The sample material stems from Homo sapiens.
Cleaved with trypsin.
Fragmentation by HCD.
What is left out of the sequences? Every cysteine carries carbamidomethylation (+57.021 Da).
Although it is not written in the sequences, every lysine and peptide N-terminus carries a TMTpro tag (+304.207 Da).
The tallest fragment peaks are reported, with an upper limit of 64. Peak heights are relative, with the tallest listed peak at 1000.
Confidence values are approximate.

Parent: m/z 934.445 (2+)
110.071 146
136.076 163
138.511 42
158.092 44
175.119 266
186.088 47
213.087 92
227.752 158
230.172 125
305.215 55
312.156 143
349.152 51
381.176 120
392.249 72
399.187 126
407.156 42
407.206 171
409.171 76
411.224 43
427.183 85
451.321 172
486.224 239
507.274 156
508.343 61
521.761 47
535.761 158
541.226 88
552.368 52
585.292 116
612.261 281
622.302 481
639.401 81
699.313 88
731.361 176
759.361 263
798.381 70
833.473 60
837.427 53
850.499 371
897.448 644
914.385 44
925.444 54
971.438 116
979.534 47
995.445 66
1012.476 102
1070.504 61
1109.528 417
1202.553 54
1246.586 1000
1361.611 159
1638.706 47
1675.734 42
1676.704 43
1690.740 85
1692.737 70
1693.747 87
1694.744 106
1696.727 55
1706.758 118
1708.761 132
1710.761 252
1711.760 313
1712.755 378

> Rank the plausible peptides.
SDDHPDVVYETMR (firm)

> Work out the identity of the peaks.
1246.586 = y10, 897.448 = y7, 622.302 = b3, 1109.528 = y9, 175.119 = y1, 759.361 = b4, 486.224 = b6^2+, 731.361 = a4, 407.206 = y3, 136.076 = Imm-Y, 1361.611 = y11, 535.761 = b7^2+, 507.274 = b2, 110.071 = Imm-H, 312.156 = int PDV, 585.292 = b8^2+, 971.438 = b6, 1012.476 = y8, 213.087 = int PD, 699.313 = y5, 392.249 = b1, 798.381 = y6, 995.445 = y8-NH3, 1070.504 = b7, 305.215 = tag ion, 925.444 = parent-H2O^2+, 158.092 = y1-NH3, 411.224 = int PDVV

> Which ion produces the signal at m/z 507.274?
That's b2 at m/z 507.274, in other words the first 2 residues (SD), charge 1+.

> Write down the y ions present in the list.
y1, y3, y5, y6, y7, y8, y9, y10 and y11.

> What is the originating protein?
DCC-interacting protein 13-alpha (APPL1, Q9UKG1), residues 514 to 526.